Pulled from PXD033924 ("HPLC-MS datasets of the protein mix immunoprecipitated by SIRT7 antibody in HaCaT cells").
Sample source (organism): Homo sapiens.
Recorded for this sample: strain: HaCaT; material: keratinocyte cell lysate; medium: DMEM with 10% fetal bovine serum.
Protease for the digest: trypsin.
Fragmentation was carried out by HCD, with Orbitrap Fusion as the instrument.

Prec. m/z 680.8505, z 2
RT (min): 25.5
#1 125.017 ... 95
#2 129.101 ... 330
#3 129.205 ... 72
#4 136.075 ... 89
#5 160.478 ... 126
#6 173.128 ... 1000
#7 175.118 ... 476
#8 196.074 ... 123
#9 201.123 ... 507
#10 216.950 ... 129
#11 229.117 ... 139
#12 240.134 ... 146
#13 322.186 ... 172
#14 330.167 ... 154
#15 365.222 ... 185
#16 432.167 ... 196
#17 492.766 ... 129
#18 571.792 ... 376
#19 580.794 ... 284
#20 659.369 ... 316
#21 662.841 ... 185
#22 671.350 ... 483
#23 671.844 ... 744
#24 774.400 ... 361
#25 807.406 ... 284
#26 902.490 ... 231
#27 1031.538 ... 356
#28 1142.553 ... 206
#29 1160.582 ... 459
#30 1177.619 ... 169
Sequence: TVEEKDLEIER
Reliability: near certain, 99%
Other possibilities: nothing close
Modifications: none; Elemental formula: C57H97N15O23; Calculated mass: 1359.6882 Da; Order taken from the database: T1-V2, L7-E10
Assignments: 173.128 = a2, 175.118 = y1, 201.123 = b2, 229.117 = internal VE, 330.167 = b3, 571.792 = y9-18(2+), 580.794 = y9(2+), 659.369 = y5, 671.844 = precursor-18(2+), 774.400 = y6, 902.490 = y7, 1031.538 = y8, 1142.553 = y9-18, 1160.582 = y9